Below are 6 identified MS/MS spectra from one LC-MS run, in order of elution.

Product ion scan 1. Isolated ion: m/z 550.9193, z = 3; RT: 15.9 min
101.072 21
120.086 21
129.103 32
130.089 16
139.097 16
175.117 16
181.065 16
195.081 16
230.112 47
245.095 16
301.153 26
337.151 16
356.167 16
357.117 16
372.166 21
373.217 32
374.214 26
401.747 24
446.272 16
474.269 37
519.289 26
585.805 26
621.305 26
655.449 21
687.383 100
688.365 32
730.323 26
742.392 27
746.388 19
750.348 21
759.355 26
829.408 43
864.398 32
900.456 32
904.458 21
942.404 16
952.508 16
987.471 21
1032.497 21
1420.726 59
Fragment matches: 175.117 [y1 +R]; 373.217 [y3 +PT]; 474.269 [y4 +T]; 621.305 [y5 +M(ox)]; 750.348 [y6 +E]; 864.398 [y7 +N]; 1032.497 [y9 +PA]; 101.072 [a1]
Interpretation: QLM(ox)ETPANEM(ox)TPTR, confident
Chemical formula: C66H111N19O26S2
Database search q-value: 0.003

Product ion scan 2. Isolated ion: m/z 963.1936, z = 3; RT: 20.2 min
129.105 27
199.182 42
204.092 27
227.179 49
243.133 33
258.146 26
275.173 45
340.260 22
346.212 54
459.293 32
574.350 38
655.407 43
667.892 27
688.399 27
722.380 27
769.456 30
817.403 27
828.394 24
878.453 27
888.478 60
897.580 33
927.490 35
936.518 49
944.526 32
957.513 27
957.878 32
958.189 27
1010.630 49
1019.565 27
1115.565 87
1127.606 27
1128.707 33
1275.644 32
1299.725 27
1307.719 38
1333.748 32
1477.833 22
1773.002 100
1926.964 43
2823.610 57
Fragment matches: 275.173 [y2 +QK]; 346.212 [y3 +A]; 459.293 [y4 +I]; 655.407 [y6 +PV]; 769.456 [y7 +N]; 1010.630 [y9 +LK]; 574.350 [y10(2+) +H]; 1773.002 [y16]; 944.526 [y17(2+) +D]; 227.179 [b2 +LI]; 340.260 [b3 +L]; 1115.565 [b9]; 258.146 [y2-17]; 199.182 [a2]; 957.513 [precursor-17(3+)]; 243.133 [int(LE)]
Interpretation: LILEQM(ox)QKDPQALSEHLKNPVIAQK, fairly confident
Chemical formula: C127H215N35O39S
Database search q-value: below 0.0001

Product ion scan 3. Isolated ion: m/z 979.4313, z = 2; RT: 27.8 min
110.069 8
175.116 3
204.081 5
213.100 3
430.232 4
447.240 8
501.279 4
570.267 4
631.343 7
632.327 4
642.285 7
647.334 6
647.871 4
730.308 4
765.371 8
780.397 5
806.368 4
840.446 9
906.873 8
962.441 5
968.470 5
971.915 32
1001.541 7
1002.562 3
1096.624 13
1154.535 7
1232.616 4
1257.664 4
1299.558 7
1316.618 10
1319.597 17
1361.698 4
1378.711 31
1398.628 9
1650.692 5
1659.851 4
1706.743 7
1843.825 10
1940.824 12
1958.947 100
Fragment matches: 447.240 [y3 +HYK]; 765.371 [y6 +GNF]; 570.267 [y9(2+) +STW]; 1299.558 [y10 +C(cam)]; 1398.628 [y11 +V]; 1706.743 [y14 +GHN]; 1843.825 [y15 +H]; 110.069 [imm H]
Interpretation: NHGHNVC(cam)STWGNFHYK, fairly confident
Chemical formula: C86H116N28O24S
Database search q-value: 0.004

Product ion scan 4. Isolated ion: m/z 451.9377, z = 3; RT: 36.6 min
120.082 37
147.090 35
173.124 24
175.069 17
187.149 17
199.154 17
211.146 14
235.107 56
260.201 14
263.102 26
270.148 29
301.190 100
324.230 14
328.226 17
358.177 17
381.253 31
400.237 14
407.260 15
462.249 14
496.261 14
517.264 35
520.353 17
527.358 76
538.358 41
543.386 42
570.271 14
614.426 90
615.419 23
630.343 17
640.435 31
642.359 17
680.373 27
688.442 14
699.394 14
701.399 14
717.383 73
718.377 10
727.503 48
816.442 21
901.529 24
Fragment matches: 301.190 [y3 +PGK]; 517.264 [y5 +DT]; 630.343 [y6 +L]; 717.383 [y7 +S]; 816.442 [y8 +V]; 328.226 [b3 +ILT]; 538.358 [b5 +PL]; 407.260 [b4-18]; 520.353 [b5-18]
Interpretation: ILTPLVSLDTPGK, confident
Chemical formula: C62H108N14O19
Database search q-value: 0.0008

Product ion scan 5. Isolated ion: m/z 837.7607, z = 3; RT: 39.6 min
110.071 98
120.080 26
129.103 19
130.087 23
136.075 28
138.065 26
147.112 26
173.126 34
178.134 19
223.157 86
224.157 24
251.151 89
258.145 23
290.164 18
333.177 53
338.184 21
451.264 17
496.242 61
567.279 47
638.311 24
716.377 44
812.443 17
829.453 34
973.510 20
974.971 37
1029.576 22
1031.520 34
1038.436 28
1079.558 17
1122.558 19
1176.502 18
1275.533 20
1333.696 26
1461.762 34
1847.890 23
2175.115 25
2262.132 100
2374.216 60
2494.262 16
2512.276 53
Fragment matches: 147.112 [y1 +K]; 333.177 [y3 +GE]; 496.242 [y4 +Y]; 567.279 [y5 +A]; 638.311 [y6 +A]; 1176.502 [y10]; 2374.216 [y21]; 251.151 [b2 +HL]; 338.184 [b3 +S]; 451.264 [b4 +L]; 129.103 [y1-18]; 130.087 [y1-17]; 258.145 [y2-18]; 1122.558 [y20-17(2+)]; 223.157 [a2]; 110.071 [imm H]; 136.075 [imm Y]
Interpretation: HLSLLTTLSNRVC(cam)SQYAAYGEK, fairly confident
Chemical formula: C109H175N31O35S
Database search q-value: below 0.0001

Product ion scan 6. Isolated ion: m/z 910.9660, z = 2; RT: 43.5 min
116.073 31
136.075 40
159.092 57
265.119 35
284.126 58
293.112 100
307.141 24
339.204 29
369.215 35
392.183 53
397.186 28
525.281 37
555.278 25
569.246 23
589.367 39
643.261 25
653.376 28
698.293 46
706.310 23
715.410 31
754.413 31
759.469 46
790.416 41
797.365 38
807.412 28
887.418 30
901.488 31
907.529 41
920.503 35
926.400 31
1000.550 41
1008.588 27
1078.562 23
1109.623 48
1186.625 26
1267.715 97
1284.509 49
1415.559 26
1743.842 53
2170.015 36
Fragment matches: 116.073 [y1 +P]; 293.112 [b2 +YE]; 392.183 [b3 +V]; 706.310 [b6 +QGE]; 525.281 [y4-18]; 265.119 [a2]; 339.204 [int(PQL)]; 136.075 [imm Y]; 159.092 [imm W]
Interpretation: YEVQGEVFTKPQLWP, fairly confident
Chemical formula: C87H125N19O24
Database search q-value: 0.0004

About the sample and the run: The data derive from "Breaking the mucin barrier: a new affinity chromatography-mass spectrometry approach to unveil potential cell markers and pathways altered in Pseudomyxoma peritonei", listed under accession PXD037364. The study covers Homo sapiens and Trypanosoma cruzi cruzi. The study develops an affinity chromatography protocol to deplete glycoproteins, albumin and immunoglobulins from mucinous pseudomyxoma peritonei tumours so that their proteome can be measured. Soft and hard mucin samples from low- and high-grade tumours were compared with control appendix and normal colon tissue by SWATH label-free quantification. Protein digestion was performed with trypsin. MS used: TripleTOF 6600.